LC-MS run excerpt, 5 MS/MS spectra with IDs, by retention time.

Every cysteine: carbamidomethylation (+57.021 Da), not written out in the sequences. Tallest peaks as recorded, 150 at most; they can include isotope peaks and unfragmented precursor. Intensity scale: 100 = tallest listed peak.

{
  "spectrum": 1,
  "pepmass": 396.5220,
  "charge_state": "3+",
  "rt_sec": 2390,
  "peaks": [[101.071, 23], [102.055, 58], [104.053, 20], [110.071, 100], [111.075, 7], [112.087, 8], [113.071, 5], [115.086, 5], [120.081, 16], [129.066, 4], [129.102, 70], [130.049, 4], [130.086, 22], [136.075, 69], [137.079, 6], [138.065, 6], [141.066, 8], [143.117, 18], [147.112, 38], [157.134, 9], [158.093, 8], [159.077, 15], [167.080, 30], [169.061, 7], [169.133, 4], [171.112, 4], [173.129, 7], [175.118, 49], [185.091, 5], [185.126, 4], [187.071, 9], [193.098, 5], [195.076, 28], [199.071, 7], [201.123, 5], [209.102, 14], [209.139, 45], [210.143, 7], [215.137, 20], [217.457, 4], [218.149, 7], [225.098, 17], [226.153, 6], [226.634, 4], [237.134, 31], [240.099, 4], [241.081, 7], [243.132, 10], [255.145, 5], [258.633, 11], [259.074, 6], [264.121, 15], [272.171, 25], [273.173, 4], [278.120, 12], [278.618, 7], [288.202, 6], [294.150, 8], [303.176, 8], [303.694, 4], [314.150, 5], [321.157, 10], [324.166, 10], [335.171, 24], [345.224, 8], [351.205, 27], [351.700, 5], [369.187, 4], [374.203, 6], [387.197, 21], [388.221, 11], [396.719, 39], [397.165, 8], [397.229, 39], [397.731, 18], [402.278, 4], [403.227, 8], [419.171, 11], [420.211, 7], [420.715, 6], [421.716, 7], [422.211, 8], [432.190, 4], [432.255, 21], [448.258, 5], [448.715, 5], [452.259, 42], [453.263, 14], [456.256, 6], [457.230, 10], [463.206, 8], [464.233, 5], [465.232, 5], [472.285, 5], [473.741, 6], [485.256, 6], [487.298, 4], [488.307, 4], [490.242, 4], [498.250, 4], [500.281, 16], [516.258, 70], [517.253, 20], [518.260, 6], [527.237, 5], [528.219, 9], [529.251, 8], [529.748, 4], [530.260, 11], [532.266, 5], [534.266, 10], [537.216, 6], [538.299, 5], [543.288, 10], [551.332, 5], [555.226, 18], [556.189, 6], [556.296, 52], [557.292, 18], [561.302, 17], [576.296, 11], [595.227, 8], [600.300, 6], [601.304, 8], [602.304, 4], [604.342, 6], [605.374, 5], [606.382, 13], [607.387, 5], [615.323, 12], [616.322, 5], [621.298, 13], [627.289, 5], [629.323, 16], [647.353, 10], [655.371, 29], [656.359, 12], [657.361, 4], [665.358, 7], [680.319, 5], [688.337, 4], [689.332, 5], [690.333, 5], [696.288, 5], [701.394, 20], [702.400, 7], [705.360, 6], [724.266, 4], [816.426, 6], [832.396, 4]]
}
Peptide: QGYSHVPM(+15.99)PR, probability 90%
Order not shown by the fragments: Q1-Y3, S4-H5, P7-M8
Peaks accounted for:
- 175.118: y1
- 272.171: y2
- 516.258: y4
- 258.633: y4++
- 615.323: y5
- 420.211: y7++
- 255.145: y2-NH3
- 452.259: y4-CH4SO
- 498.250: y4-H2O
- 226.634: y4-CH4SO++
- 551.332: y5-CH4SO
- 169.061: b2-NH3
- 555.226: b5-H2O
- 278.120: b5-H2O++
- 101.071: a1
- 158.093: a2
- 321.157: a3
- 324.166: int(SHV)
- 104.053: immonium M
- 110.071: immonium H
- 112.087: immonium R-NH3
- 136.075: immonium Y
- 111.075: immonium H isotope
- 137.079: immonium Y isotope
- 273.173: y2 isotope
- 420.715: y7++ isotope
- 453.263: y4-CH4SO isotope
- 616.322: y5 isotope

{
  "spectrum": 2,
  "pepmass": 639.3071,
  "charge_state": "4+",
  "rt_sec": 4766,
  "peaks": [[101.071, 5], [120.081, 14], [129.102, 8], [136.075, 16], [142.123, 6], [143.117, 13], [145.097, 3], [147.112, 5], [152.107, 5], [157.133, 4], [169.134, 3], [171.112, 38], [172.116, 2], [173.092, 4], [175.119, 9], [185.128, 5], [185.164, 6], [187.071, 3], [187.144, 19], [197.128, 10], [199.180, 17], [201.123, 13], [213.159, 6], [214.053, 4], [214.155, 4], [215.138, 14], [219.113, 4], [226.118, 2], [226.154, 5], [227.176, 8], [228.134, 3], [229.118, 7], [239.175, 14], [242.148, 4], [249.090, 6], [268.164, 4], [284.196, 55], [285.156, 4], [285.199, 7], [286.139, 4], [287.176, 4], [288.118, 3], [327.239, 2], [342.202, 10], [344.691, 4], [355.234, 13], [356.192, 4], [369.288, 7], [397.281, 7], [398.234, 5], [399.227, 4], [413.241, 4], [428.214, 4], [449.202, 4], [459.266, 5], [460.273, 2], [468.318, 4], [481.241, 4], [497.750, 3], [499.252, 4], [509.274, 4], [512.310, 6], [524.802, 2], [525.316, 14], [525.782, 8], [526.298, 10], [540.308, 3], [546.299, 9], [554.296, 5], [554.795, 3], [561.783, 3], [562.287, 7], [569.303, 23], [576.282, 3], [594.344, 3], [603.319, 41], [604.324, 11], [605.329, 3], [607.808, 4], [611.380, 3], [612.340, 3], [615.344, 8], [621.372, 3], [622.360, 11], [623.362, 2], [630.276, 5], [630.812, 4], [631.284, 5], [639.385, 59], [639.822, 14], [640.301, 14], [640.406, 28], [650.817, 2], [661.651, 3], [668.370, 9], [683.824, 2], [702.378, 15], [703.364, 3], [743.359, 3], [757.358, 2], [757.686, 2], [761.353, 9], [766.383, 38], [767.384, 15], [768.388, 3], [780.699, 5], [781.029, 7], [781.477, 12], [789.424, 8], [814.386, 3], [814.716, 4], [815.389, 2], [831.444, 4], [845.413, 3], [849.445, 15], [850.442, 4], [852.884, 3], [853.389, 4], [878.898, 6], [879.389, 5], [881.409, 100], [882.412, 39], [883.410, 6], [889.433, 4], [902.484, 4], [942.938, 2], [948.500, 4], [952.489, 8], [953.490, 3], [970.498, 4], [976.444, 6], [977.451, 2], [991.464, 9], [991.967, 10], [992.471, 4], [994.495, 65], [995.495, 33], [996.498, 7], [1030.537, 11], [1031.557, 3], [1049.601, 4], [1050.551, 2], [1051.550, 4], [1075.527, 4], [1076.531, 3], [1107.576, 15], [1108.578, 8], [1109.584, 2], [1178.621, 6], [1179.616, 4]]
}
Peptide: LTATDAPKFEDNEATFDDLRER, probability 90%
From protein: DUF1993 domain-containing protein (RL4656, Q1MAA0) | Protein's organism: Rhizobium johnstonii | Order not shown by the fragments: A3-A6, F9-E13, A14-D17, L19-E21
Peaks accounted for:
- 175.119: y1
- 287.176: y4++
- 344.691: y5++
- 561.783: y9++
- 878.898: y14++
- 942.938: y15++
- 991.464: y16++
- 780.699: y20+++
- 814.386: y21+++
- 215.138: b2
- 197.128: b2-H2O
- 268.164: b3-H2O
- 743.359: b14-H2O++
- 187.144: a2
- 120.081: immonium F
- 781.029: y20+++ isotope
- 814.716: y21+++ isotope
- 991.967: y16++ isotope
- 992.471: y16++ 2nd isotope
Probably co-isolated: EPNKPIGAYVFSGPTGVGK [z=3] - y1 147.112, y7 615.344, y8 702.378, y9 849.445, b9 970.498

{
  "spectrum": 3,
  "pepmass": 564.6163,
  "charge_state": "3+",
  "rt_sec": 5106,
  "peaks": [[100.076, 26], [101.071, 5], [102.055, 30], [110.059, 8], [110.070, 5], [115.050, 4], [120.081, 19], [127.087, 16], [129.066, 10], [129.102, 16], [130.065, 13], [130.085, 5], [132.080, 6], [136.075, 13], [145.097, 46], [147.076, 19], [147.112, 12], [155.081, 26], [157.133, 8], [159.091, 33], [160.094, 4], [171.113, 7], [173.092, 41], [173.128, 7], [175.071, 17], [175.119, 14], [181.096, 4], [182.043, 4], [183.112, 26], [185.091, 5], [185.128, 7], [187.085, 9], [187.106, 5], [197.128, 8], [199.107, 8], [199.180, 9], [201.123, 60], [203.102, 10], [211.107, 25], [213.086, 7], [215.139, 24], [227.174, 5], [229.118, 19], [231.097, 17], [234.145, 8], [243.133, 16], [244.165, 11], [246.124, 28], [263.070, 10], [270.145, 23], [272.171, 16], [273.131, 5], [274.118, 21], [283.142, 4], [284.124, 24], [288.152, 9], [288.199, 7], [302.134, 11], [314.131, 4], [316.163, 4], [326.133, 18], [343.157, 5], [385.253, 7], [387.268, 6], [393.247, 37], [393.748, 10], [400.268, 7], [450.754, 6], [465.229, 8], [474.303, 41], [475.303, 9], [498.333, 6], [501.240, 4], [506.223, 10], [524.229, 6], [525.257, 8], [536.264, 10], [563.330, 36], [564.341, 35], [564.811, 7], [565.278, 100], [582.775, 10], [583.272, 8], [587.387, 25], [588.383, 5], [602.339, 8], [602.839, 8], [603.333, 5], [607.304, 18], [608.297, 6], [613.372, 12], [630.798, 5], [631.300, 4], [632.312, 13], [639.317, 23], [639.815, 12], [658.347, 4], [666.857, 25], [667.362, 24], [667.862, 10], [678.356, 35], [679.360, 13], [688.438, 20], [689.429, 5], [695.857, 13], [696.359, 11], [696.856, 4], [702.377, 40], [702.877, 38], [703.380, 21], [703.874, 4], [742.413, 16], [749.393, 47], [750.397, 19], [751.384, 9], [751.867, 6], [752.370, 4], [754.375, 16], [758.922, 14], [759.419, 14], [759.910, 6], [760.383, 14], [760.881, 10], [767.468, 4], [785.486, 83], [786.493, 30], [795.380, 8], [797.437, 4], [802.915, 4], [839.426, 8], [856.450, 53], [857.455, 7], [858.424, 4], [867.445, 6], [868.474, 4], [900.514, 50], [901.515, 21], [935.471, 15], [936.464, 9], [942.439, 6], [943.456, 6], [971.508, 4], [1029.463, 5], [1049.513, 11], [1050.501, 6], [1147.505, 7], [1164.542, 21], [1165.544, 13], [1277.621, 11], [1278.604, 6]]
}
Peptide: ATEILDNWADYRPK, probability 99%
Order not shown by the fragments: A1-T2, D10-Y11
Peaks accounted for:
- 147.112: y1
- 244.165: y2
- 400.268: y3
- 678.356: y5
- 749.393: y6
- 935.471: y7
- 1049.513: y8
- 525.257: y8++
- 1164.542: y9
- 582.775: y9++
- 1277.621: y10
- 639.317: y10++
- 695.857: y11++
- 760.383: y12++
- 173.092: b2
- 302.134: b3
- 943.456: b8
- 129.102: y1-H2O
- 130.085: y1-NH3
- 1147.505: y9-NH3
- 630.798: y10-NH3++
- 751.867: y12-NH3++
- 155.081: b2-H2O
- 284.124: b3-H2O
- 145.097: a2
- 102.055: immonium E
- 136.075: immonium Y
- 159.091: immonium W
- 160.094: immonium W isotope
- 583.272: y9++ isotope
- 631.300: y10-NH3++ isotope
- 639.815: y10++ isotope
- 679.360: y5 isotope
- 696.359: y11++ isotope
- 696.856: y11++ 2nd isotope
- 750.397: y6 isotope
- 752.370: y12-NH3++ isotope
- 760.881: y12++ isotope
- 1165.544: y9 isotope
Probably co-isolated: SSLAEVDRLLAASGSSK [z=3] - b2 175.071, y2 234.145, b3 288.152, y5 465.229, y6 536.264, y7 607.304, b8 858.424, b9 971.508

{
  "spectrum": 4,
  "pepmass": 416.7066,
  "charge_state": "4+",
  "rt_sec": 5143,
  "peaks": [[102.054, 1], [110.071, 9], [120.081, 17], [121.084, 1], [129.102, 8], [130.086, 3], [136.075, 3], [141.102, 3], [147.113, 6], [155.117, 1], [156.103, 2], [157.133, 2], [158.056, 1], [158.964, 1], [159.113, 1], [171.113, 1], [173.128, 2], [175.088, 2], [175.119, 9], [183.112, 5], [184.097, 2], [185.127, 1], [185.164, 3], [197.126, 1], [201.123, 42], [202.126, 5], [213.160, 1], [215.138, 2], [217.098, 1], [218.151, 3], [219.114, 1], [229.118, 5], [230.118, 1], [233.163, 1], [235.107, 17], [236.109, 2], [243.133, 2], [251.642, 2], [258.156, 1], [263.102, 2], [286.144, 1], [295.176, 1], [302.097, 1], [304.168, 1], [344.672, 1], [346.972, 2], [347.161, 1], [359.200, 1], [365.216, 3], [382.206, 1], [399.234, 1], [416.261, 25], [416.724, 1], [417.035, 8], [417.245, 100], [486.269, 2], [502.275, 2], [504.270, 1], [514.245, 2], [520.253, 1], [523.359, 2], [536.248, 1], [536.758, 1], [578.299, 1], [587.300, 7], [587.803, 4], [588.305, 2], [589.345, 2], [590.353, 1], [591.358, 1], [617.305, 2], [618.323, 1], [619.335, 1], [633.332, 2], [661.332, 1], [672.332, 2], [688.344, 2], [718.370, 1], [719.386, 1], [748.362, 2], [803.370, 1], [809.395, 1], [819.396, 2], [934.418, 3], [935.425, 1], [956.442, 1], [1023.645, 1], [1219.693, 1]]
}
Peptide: DLDFTRLDADHFAK, probability 99%
Order not shown by the fragments: D1-L2, D3-F4, T5-R6
Peaks accounted for:
- 147.113: y1
- 218.151: y2
- 365.216: y3
- 183.112: y3++
- 502.275: y4
- 251.642: y4++
- 617.305: y5
- 688.344: y6
- 344.672: y6++
- 230.118: y6+++
- 803.370: y7
- 587.300: y10++
- 229.118: b2
- 748.362: b6
- 129.102: y1-H2O
- 130.086: y1-NH3
- 243.133: y4-NH3++
- 578.299: y10-H2O++
- 201.123: a2
- 219.114: int(FA)
- 235.107: int(DF-CO)
- 258.156: int(TR)
- 263.102: int(DF)
- 302.097: int(DAD)
- 486.269: int(TRLD)
- 520.253: int(DFTR)
- 110.071: immonium H
- 120.081: immonium F
- 121.084: immonium F isotope
- 202.126: a2 isotope
- 236.109: int(DF-CO) isotope
- 587.803: y10++ isotope
- 588.305: y10++ 2nd isotope

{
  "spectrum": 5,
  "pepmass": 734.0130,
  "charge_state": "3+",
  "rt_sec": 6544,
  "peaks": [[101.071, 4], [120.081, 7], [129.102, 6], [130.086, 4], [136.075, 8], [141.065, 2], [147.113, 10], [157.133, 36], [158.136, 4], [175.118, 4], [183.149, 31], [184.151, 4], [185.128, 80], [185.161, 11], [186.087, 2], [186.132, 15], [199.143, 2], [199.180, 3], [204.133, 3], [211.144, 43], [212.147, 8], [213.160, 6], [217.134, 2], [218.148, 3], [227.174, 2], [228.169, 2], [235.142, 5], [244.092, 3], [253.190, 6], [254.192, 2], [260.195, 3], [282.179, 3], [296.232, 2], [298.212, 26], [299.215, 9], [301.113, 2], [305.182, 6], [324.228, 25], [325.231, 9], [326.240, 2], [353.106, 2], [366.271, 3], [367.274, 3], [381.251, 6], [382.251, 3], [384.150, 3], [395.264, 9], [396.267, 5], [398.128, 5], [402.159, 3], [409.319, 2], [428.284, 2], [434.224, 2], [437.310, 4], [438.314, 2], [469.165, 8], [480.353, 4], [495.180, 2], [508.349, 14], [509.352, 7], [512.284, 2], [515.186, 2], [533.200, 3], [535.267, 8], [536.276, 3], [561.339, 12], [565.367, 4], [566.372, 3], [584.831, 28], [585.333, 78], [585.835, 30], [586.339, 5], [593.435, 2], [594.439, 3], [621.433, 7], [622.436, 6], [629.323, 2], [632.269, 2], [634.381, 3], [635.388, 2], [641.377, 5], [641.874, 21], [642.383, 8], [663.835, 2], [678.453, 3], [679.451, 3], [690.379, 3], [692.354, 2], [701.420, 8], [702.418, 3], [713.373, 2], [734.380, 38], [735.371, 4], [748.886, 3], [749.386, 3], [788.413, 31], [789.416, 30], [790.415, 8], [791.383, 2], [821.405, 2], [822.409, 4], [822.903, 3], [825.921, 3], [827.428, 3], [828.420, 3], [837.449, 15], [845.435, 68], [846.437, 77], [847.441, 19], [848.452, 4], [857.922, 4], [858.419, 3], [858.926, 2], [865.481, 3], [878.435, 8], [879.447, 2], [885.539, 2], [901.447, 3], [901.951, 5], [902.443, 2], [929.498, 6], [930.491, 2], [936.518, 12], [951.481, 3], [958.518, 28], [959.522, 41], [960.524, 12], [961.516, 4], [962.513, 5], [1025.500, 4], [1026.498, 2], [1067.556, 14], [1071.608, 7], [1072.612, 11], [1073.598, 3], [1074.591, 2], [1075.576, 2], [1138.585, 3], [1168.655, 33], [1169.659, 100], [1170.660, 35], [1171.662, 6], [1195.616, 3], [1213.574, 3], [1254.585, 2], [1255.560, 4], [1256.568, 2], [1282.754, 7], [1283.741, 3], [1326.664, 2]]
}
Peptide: QGDNAAM(+15.99)AVIEFVDRDAYAK, probability 90%
Order not shown by the fragments: Q1-G2, N4-A5, E11-Y18
Peaks accounted for:
- 147.113: y1
- 218.148: y2
- 1213.574: y10
- 1326.664: y11
- 663.835: y11++
- 713.373: y12++
- 748.886: y13++
- 822.409: y14++
- 857.922: y15++
- 186.087: b2
- 301.113: b3
- 129.102: y1-H2O
- 130.086: y1-NH3
- 825.921: y15-CH4SO++
- 398.128: b4-NH3
- 469.165: b5-NH3
- 101.071: a1
- 120.081: immonium F
- 136.075: immonium Y
- 749.386: y13++ isotope
- 822.903: y14++ isotope
- 858.419: y15++ isotope
- 858.926: y15++ 2nd isotope
Probably co-isolated: AILPLLGPGVTETGK [z=2] - b2 185.128, y2 204.133, b3 298.212, y3 305.182, b4 395.264, y4 434.224, b5 508.349, y5 535.267, b6 621.433, b7 678.453, y8 788.413, y9 845.435, y10 958.518, y12 1168.655

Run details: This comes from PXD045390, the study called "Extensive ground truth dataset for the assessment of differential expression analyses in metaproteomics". Enzymatic digestion was performed using trypsin. Acquired on Orbitrap Exploris 480 with HCD.